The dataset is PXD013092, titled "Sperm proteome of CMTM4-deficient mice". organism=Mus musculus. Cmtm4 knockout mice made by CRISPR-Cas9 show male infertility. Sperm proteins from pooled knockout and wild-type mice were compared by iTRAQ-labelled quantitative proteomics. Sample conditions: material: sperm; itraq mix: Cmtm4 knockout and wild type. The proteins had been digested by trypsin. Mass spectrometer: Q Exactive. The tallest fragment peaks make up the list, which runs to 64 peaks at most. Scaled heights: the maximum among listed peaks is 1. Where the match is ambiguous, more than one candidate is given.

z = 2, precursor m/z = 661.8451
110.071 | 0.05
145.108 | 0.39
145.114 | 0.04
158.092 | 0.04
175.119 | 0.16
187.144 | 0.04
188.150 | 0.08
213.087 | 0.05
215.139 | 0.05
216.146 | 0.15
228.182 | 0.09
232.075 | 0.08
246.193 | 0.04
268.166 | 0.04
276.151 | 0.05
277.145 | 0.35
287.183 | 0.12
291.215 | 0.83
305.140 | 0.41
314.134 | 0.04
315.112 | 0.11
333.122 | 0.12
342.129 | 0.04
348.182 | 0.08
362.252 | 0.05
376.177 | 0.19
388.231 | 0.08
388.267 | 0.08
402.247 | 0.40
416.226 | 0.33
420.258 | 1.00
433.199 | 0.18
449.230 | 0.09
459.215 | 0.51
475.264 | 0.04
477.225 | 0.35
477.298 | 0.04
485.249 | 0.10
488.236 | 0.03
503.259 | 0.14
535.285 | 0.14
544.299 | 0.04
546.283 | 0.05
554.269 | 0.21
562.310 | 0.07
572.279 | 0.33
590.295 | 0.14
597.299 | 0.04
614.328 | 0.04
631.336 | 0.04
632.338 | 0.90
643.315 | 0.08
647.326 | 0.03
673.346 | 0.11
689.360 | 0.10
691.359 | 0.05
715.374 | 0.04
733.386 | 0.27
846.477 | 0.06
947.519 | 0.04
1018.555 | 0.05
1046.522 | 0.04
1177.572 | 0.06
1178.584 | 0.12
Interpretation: [+144.1021]-C[+57.0215]ATITPDEK[+144.1021]
Posterior probability: 99%
Modified residues: an iTRAQ 4-plex tag on the N-terminus, carbamidomethylation on C1 and an iTRAQ 4-plex tag on K9; Calculated mass: 1321.6791 Da; Precursor error: -2.6 ppm; Cleavages seen: 8 of 8; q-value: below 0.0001; Protein: Isocitrate dehydrogenase [NADP] cytoplasmic (Idh1, O88844); Residues: 73-81; Organism: Mus musculus; Neutral mass: 1321.676 Da; Residues the ladder does not order: none
What each peak is: [(145.108, "whole tag"), (187.144, "internal TI-CO"), (213.087, "internal PD"), (215.139, "internal TI"), (277.145, "a1"), (291.215, "y1"), (305.140, "b1"), (314.134, "internal TPD"), (342.129, "internal PDE"), (348.182, "a2"), (376.177, "b2"), (402.247, "y2-H2O"), (420.258, "y2"), (449.230, "a3"), (459.215, "b3-H2O"), (477.225, "b3"), (535.285, "y3"), (614.328, "y4-H2O"), (632.338, "y4"), (673.346, "b5-H2O"), (691.359, "b5"), (715.374, "y5-H2O"), (733.386, "y5"), (846.477, "y6"), (947.519, "y7"), (1018.555, "y8")]